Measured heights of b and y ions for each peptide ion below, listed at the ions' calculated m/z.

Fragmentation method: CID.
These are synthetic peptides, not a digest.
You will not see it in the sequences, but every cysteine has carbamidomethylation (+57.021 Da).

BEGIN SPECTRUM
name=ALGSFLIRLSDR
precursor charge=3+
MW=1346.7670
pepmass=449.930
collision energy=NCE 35
  175.119:1% "y(1)"
  185.128:9% "b(2)"
  189.093:1% "y(3)++"
  242.150:1% "b(3)"
  245.635:1% "y(4)++"
  290.146:1% "y(2)"
  323.685:1% "y(5)++"
  329.182:1% "b(4)"
  377.178:1% "y(3)"
  380.227:1% "y(6)++"
  429.763:1% "b(8)++"
  436.769:1% "y(7)++"
  476.250:1% "b(5)"
  486.305:1% "b(9)++"
  490.262:1% "y(4)"
  510.303:2% "y(8)++"
  529.821:1% "b(10)++"
  553.819:3% "y(9)++"
  582.330:100% "y(10)++"
  587.335:1% "b(11)++"
  589.334:1% "b(6)"
  638.872:1% "y(11)++"
  646.363:1% "y(5)"
  702.419:1% "b(7)"
END SPECTRUM

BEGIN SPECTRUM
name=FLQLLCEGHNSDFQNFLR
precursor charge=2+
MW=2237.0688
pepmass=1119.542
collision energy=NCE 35
  389.218:11% "b(3)"
  435.271:4% "y(3)"
  502.302:8% "b(4)"
  549.314:11% "y(4)"
  606.795:1% "b(10)++"
  615.386:9% "b(5)"
  639.305:2% "y(10)++"
  650.311:1% "b(11)++"
  677.373:12% "y(5)"
  732.337:1% "y(12)++"
  775.417:8% "b(6)"
  781.359:1% "b(13)++"
  812.352:12% "y(13)++"
  824.441:100% "y(6)"
  845.388:2% "b(14)++"
  868.894:27% "y(14)++"
  902.410:5% "b(15)++"
  904.460:9% "b(7)"
  925.436:41% "y(15)++"
  939.468:17% "y(7)"
  961.481:5% "b(8)"
  989.465:20% "y(16)++"
  1026.500:50% "y(8)"
  1032.486:2% "b(17)++"
  1098.540:38% "b(9)"
  1140.543:58% "y(9)"
  1212.583:26% "b(10)"
  1277.602:39% "y(10)"
  1299.615:10% "b(11)"
  1334.624:78% "y(11)"
  1414.642:58% "b(12)"
  1463.666:35% "y(12)"
  1561.710:9% "b(13)"
  1623.697:69% "y(13)"
  1689.769:10% "b(14)"
  1736.781:29% "y(14)"
  1803.812:5% "b(15)"
  1849.865:6% "y(15)"
  1950.880:3% "b(16)"
END SPECTRUM

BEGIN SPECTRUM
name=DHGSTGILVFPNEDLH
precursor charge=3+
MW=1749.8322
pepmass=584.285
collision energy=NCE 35
  199.077:1% "b(4)++"
  253.093:1% "b(2)"
  257.119:1% "y(4)++"
  269.161:2% "y(2)"
  310.115:1% "b(3)"
  314.140:1% "y(5)++"
  334.654:1% "b(7)++"
  362.667:23% "y(6)++"
  384.188:1% "y(3)"
  391.196:18% "b(8)++"
  397.147:1% "b(4)"
  436.201:43% "y(7)++"
  440.730:59% "b(9)++"
  485.735:13% "y(8)++"
  498.194:1% "b(5)"
  513.230:2% "y(4)"
  514.264:57% "b(10)++"
  542.277:5% "y(9)++"
  555.216:1% "b(6)"
  562.790:2% "b(11)++"
  598.819:1% "y(10)++"
  619.812:1% "b(12)++"
  627.273:4% "y(5)"
  627.330:4% "y(11)++"
  668.300:13% "b(7)"
  677.854:1% "y(12)++"
  684.333:2% "b(13)++"
  721.370:1% "y(13)++"
  724.326:100% "y(6)"
  741.847:1% "b(14)++"
  749.880:1% "y(14)++"
  781.384:31% "b(8)"
  798.389:2% "b(15)++"
  818.410:1% "y(15)++"
  871.394:52% "y(7)"
  880.452:40% "b(9)"
  970.463:8% "y(8)"
  1027.521:11% "b(10)"
  1083.547:1% "y(9)"
END SPECTRUM

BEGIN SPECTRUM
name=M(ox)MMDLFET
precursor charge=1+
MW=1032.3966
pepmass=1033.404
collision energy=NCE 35
  396.177:1% "y(3)"
  410.124:2% "b(3)"
  509.261:1% "y(4)"
  525.151:7% "b(4)"
  624.288:1% "y(5)"
  638.235:26% "b(5)"
  755.328:2% "y(6)"
  785.303:59% "b(6)"
  886.369:7% "y(7)"
  914.346:100% "b(7)"
END SPECTRUM

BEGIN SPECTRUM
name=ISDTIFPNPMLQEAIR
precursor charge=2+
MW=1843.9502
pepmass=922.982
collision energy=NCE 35
  288.203:1% "y(2)"
  316.150:1% "b(3)"
  359.240:1% "y(3)"
  417.198:4% "b(4)"
  488.283:2% "y(4)"
  530.282:7% "b(5)"
  536.284:1% "y(9)++"
  584.811:2% "y(10)++"
  616.341:7% "y(5)"
  658.345:13% "y(11)++"
  677.350:14% "b(6)"
  714.887:1% "y(12)++"
  729.425:4% "y(6)"
  765.411:4% "y(13)++"
  774.403:2% "b(7)"
  822.924:3% "y(14)++"
  860.466:2% "y(7)"
  866.440:4% "y(15)++"
  888.446:5% "b(8)"
  957.519:14% "y(8)"
  985.499:1% "b(9)"
  1071.562:5% "y(9)"
  1116.539:2% "b(10)"
  1168.614:100% "y(10)"
  1229.623:4% "b(11)"
  1315.683:58% "y(11)"
  1357.682:2% "b(12)"
  1428.767:3% "y(12)"
  1486.725:1% "b(13)"
  1529.814:1% "y(13)"
  1557.762:1% "b(14)"
  1670.846:2% "b(15)"
  1731.873:1% "y(15)"
END SPECTRUM

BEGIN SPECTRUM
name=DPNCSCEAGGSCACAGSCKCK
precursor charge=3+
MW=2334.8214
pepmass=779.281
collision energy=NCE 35
  298.138:1% "y(4)++"
  307.143:3% "y(2)"
  327.130:4% "b(3)"
  341.654:1% "y(5)++"
  370.165:4% "y(6)++"
  405.683:2% "y(7)++"
  435.238:2% "y(3)"
  485.699:3% "y(8)++"
  487.161:10% "b(4)"
  521.217:5% "y(9)++"
  574.193:3% "b(5)"
  595.269:4% "y(4)"
  601.233:5% "y(10)++"
  644.749:6% "y(11)++"
  673.259:14% "y(12)++"
  682.301:4% "y(5)"
  701.770:40% "y(13)++"
  734.223:7% "b(6)"
  737.289:49% "y(14)++"
  739.323:12% "y(6)"
  801.810:27% "y(15)++"
  810.360:6% "y(7)"
  863.266:7% "b(7)"
  881.825:54% "y(16)++"
  934.303:9% "b(8)"
  970.390:7% "y(8)"
  991.324:3% "b(9)"
  1005.357:100% "y(18)++"
  1015.350:1% "b(19)++"
  1041.427:3% "y(9)"
  1048.346:1% "b(10)"
  1062.378:46% "y(19)++"
  1095.365:2% "b(20)++"
  1110.905:1% "y(20)++"
  1135.378:2% "b(11)"
  1201.458:2% "y(10)"
  1288.490:1% "y(11)"
  1295.409:1% "b(12)"
  1345.512:1% "y(12)"
  1366.446:1% "b(13)"
  1402.533:1% "y(13)"
  1473.570:1% "y(14)"
  1526.476:1% "b(14)"
  1597.513:1% "b(15)"
  1654.535:1% "b(16)"
  1741.567:1% "b(17)"
END SPECTRUM